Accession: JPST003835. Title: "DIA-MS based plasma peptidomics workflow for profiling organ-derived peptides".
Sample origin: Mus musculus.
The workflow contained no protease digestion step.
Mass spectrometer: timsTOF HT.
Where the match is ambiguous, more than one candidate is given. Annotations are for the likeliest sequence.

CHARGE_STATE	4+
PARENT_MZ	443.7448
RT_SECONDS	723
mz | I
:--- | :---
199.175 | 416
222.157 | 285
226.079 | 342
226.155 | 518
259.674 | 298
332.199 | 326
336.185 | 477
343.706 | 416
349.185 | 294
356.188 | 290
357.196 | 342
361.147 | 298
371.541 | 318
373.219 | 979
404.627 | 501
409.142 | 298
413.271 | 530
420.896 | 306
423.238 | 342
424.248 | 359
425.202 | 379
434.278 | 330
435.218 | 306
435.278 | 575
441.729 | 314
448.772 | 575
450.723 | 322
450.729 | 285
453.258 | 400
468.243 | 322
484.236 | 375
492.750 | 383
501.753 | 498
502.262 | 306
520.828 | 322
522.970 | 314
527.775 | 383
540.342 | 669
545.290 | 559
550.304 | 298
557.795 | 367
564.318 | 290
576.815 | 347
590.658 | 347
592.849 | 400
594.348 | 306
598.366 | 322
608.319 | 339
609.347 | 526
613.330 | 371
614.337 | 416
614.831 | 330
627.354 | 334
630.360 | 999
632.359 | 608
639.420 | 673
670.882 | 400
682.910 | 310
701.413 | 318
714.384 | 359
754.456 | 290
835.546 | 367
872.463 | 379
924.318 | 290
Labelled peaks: 356.19 -> y3-17; 373.22 -> y3; 492.75 -> y8-17^2+; 545.29 -> b5; 557.80 -> y9^2+; 613.33 -> y5-17; 614.34 -> y10^2+; 630.36 -> y5; 670.88 -> y11^2+; 872.46 -> y7
Suggested sequence: STDKLIIENQEKPRT
Certainty: highly likely, 90%
PTMs: none
Matched intensity: 20%
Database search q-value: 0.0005
From protein: LYR motif-containing protein 4 (Lyrm4, Q8K215)
Position in protein: 77-91
Species: Mus musculus
Neutral mass: 1770.950 Da